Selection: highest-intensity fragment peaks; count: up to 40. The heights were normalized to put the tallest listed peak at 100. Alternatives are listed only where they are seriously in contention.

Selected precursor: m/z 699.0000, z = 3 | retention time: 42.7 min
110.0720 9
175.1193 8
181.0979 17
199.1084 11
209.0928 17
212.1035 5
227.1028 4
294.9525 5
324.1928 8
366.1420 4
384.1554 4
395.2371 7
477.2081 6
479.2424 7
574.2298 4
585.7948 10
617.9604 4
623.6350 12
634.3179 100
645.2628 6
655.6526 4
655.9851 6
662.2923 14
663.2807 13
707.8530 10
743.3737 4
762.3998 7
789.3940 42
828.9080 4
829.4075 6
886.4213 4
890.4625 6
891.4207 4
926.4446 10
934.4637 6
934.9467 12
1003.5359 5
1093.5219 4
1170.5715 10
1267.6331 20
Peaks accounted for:
634.3179 y11 2+
789.3940 y7
1267.6331 y11
209.0928 b2-H2O
663.2807 b7-H2O
934.9467 y17 2+
623.6350 y17 3+
199.1084 a2
1170.5715 y10
926.4446 y8
585.7948 y10 2+
707.8530 y12 2+
110.0720 immonium H
175.1193 y1
479.2424 int PPFH
655.9851 y18 3+
829.4075 y15 2+ isotope
828.9080 y15 2+
743.3737 y13 2+
886.4213 y16 2+
227.1028 b2
384.1554 int PN[+0.9840]GN
Rank 1: EPPN[+0.9840]GNAFPPFHPGTMLDR (leaning); alternatively EPPNGNAFPPFHPGTMLDR selected as M+1 (doubtful); alternatively EPPNGN[+0.9840]AFPPFHPGTMLDR (doubtful)
Source protein: LIM domain-binding protein 1 (LDB1, Q86U70) | Position in protein: 22-40 | Protein's organism: Homo sapiens | Measured neutral mass: 2093.978 Da

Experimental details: The biological material was derived from Homo sapiens. Digested with trypsin. Peptide fragmentation: HCD.